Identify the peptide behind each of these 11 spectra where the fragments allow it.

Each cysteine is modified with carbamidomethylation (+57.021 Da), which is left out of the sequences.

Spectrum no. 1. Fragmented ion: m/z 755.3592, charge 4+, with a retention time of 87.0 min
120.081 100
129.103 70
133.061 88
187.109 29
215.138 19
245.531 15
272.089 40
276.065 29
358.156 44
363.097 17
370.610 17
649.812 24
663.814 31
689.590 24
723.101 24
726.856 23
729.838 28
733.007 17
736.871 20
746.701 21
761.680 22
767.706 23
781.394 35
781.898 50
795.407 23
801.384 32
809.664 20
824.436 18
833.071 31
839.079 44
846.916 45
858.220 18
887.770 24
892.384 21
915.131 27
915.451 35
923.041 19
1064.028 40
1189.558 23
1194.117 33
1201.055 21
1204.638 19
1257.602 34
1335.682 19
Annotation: 358.156 y3, 781.394 y15++, 846.916 y16++, 915.451 y17++, 1064.028 y20++, 915.131 y26+++, 276.065 b2, 363.097 b3, 892.384 b8, 1189.558 b11, 663.814 b12++, 1201.055 b23++, 1257.602 b24++, 887.770 b25+++, 120.081 Imm-F, 781.898 y15++ 13C
Candidate sequences:
#1 DCSSSVKQPSLHMSAAAASRDITLFHAM	0.90

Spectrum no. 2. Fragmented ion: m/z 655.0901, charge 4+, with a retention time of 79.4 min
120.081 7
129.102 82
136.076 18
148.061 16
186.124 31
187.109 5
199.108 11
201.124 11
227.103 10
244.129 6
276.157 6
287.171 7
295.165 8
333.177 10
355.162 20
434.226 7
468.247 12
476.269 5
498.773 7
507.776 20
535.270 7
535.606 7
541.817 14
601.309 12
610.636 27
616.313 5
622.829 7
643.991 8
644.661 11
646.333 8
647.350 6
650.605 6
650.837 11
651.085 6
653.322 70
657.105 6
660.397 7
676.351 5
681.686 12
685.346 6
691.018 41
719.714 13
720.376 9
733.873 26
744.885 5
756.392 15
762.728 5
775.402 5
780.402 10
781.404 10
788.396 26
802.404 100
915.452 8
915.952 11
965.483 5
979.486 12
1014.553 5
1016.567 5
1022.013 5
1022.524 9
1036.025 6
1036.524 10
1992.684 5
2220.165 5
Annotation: 148.061 y1, 276.157 y2, 333.177 y3, 434.226 y4, 660.397 y6, 1014.553 y9, 507.776 y9++, 733.873 b12++, 802.404 b13++, 535.270 b13+++, 915.452 b15++, 610.636 b15+++, 979.486 b16++, 653.322 b16+++, 1036.025 b17++, 691.018 b17+++, 781.404 b20+++, 498.773 y9-H2O++, 650.837 precursor-NH3++++, 186.124 int(GK), 199.108 int(PE-CO), 227.103 int(PE), 287.171 int(TGK), 355.162 int(PEQ), 468.247 int(PEQL), 120.081 Imm-F, 136.076 Imm-Y, 535.606 b13+++ 13C, 651.085 precursor-NH3++++ 13C, 915.952 b15++ 13C, 1036.524 b17++ 13C
Candidate sequences:
#1 DEVRTGTYRQLFHPEQLITGKE	0.90

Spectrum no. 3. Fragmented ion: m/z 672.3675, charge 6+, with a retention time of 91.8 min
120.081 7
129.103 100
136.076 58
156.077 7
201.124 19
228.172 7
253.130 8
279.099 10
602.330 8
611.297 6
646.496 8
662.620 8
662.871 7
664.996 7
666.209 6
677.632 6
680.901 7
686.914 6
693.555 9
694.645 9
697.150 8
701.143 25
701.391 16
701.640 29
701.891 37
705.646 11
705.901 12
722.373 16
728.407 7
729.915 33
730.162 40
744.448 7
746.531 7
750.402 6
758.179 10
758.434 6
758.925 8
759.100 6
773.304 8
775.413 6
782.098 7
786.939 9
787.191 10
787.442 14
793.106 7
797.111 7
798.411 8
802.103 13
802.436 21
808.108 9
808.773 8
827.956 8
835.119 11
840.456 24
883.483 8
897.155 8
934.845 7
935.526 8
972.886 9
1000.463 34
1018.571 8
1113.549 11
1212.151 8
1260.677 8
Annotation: 253.130 y2, 728.407 y6, 744.448 y12++, 808.108 y20+++, 840.456 y21+++, 972.886 y25+++, 228.172 b2, 722.373 b6, 1000.463 b8, 1113.549 b9, 136.076 Imm-Y
Candidate sequences:
#1 VKETTYYDILGVKPTCTSDELKKAYRKLALKYHP	0.90

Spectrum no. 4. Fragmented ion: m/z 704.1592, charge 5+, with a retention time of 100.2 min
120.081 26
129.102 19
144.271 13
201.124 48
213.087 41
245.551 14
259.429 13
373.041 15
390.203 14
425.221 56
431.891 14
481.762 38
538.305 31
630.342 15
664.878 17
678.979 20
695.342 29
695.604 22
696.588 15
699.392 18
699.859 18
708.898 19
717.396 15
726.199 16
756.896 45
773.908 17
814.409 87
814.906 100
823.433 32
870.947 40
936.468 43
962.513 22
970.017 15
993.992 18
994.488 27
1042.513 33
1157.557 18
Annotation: 699.859 y11++, 756.896 y12++, 814.409 y13++, 870.947 y14++, 936.468 y15++, 993.992 y16++, 1042.513 y17++, 695.342 y17+++, 425.221 b7++, 962.513 b8, 481.762 b8++, 538.305 b9++, 717.396 b13++, 823.433 b15++, 664.878 b12-H2O++, 994.488 b18-NH3++, 201.124 a2, 213.087 int(PD), 120.081 Imm-F, 814.906 y13++ 13C
Candidate sequences:
#1 DLHRQQAIILGTSPDMIDNAENRFKFSRML	0.90

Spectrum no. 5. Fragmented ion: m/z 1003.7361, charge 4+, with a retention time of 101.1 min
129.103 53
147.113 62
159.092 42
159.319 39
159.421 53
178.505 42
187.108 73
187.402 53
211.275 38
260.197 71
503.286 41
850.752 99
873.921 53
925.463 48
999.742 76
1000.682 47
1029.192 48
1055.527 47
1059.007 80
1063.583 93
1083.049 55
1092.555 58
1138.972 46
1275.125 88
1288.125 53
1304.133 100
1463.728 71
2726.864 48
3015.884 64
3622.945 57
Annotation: 147.113 y1, 260.197 y2, 503.286 y4, 1063.583 y9, 1083.049 y19++, 1275.125 y23++, 1463.728 b12, 873.921 b15++, 129.103 y1-H2O, 187.108 a2, 159.092 Imm-W
Candidate sequences:
#1 DVTEARKIWCFGPEGTGPNIMVDCSKGVQYLNEIK	0.60

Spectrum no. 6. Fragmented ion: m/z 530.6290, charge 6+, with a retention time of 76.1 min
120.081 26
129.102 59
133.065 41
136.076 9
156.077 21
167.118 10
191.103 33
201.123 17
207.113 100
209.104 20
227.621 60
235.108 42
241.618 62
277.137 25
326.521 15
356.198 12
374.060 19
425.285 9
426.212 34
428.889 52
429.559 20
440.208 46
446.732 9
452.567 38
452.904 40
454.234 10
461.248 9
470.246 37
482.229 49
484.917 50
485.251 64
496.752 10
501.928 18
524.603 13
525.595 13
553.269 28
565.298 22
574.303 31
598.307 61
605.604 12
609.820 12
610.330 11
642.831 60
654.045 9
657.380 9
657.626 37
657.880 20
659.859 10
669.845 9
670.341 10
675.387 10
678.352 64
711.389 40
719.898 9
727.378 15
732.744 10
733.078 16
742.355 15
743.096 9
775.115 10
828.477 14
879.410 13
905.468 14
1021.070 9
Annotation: 191.103 y2, 482.229 b4, 241.618 b4++, 553.269 b5, 277.137 b5++, 446.732 b9++, 454.234 a4, 136.076 Imm-Y
Candidate sequences:
#1 GRMHAPGKGISQSALPYRRSVPTWLKLTA	0.60

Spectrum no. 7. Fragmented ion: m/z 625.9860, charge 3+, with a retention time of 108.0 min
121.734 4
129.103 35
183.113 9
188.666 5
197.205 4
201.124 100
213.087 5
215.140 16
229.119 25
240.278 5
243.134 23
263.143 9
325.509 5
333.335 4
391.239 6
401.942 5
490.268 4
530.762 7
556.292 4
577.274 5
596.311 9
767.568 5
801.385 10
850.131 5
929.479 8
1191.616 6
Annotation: 263.143 y2, 391.239 y3, 490.268 y8++, 1191.616 y10, 596.311 y10++, 229.119 b2, 201.124 a2, 213.087 int(DP), 215.140 int(IE-CO), 243.134 int(IE)
Candidate sequences:
#1 DIIEVDPDTKDMLKML	0.90

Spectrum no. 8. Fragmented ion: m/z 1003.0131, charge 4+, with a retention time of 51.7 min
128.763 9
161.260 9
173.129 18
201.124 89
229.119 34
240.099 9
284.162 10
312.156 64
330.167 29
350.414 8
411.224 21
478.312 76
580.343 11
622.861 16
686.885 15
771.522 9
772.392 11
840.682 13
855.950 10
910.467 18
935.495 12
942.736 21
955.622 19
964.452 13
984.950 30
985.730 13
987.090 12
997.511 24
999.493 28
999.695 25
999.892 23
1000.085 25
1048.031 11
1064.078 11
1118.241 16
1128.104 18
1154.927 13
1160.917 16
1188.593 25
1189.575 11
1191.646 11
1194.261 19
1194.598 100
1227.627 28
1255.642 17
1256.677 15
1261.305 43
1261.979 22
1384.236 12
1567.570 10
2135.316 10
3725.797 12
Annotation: 771.522 y6, 955.622 y8, 478.312 y8++, 622.861 y11++, 686.885 y12++, 1191.646 y20++, 1255.642 y21++, 1194.261 y30+++, 229.119 b2, 330.167 b3, 312.156 b3-H2O, 411.224 b4-H2O, 201.124 a2
Candidate sequences:
#1 DLTVTEAEQQQQQQQQQQQQQLQSSDPSAKKRRL	0.90

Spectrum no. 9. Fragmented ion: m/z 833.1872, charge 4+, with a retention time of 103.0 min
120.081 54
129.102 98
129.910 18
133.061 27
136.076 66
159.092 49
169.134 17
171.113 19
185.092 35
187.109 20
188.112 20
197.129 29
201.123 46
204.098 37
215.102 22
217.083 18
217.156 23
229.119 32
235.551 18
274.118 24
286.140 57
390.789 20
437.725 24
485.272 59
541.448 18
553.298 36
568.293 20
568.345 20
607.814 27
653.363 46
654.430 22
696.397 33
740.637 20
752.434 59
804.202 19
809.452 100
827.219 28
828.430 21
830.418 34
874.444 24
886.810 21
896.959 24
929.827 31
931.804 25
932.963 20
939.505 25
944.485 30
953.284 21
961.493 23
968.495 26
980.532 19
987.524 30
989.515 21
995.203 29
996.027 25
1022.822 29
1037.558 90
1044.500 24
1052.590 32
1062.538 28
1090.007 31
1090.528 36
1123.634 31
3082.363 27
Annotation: 133.061 y1, 204.098 y2, 185.092 b2, 286.140 b3, 485.272 b5, 653.363 b7, 752.434 b8, 809.452 b9, 1037.558 b11, 553.298 int(PAVGID), 120.081 Imm-F, 136.076 Imm-Y
Candidate sequences:
#1 [Acetyl]-AATKAPAVGIDLGTTYSCVGVFQHGKVEIIAN	0.90

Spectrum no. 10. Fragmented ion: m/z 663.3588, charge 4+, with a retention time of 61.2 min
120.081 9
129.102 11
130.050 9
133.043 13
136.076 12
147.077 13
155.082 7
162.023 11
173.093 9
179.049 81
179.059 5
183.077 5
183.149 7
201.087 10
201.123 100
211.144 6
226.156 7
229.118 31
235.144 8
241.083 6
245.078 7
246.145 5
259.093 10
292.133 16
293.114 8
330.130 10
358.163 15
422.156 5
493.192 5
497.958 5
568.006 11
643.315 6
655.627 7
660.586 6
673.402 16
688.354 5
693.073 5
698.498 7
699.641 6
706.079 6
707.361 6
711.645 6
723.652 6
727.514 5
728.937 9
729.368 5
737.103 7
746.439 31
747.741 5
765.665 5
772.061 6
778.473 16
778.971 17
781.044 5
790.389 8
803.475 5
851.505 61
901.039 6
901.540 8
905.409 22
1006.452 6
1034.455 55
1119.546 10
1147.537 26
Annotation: 147.077 y1, 246.145 y2, 746.439 y13++, 497.958 y13+++, 851.505 y15++, 568.006 y15+++, 901.039 y16++, 229.118 b2, 358.163 b3, 130.050 y1-NH3, 201.123 a2, 330.130 int(EAE), 422.156 int(EEY), 493.192 int(AEEY), 136.076 Imm-Y, 901.540 y16++ 13C
Candidate sequences:
#1 DLEAEEYVPLPKGDVHKKKEVVQ	0.90

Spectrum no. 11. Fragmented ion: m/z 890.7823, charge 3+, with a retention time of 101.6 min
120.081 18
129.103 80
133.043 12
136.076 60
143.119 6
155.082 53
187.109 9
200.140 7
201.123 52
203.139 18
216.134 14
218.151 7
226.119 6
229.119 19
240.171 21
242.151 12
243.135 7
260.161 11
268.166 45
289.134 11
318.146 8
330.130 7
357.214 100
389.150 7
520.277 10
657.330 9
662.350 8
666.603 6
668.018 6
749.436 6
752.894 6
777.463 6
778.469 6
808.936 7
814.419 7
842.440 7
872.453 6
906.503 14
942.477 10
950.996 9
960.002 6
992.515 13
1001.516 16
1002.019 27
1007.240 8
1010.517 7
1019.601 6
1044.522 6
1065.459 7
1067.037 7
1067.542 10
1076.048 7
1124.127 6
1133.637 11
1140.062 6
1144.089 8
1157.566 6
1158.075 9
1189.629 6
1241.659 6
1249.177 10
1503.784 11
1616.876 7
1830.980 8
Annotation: 203.139 y2, 260.161 y3, 357.214 y4, 520.277 y5, 330.130 b3, 842.440 b7, 1189.629 b10, 1503.784 b13, 1616.876 b14, 808.936 b14++, 960.002 b18++, 1010.517 b19++, 1076.048 b20++, 1157.566 b21++, 242.151 y3-H2O, 872.453 b16-NH3++, 950.996 b18-H2O++, 1001.516 b19-H2O++, 1002.019 b19-NH3++, 1067.037 b20-H2O++, 187.109 a2, 268.166 int(PGI), 318.146 int(YPG), 136.076 Imm-Y, 1067.542 b20-H2O++ 13C, 1158.075 b21++ 13C
Candidate sequences:
#1 DVDIRKDLYANTVLSGGTTMYPGIA	0.90

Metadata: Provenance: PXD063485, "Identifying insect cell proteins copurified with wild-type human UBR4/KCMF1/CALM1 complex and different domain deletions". The sample under study is from Trichoplusia ni. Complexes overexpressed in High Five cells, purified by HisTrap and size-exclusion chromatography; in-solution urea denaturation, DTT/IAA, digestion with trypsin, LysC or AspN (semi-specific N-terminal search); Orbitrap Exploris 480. Sample conditions: strain: High Five cells; material: purified recombinant human UBR4/KCMF1/CALM1 complex with copurified insect proteins; extract: HisTrap affinity and size-exclusion purification. Enzymatic digestion was performed using Asp-N. Acquisition: HCD on Orbitrap Exploris 480.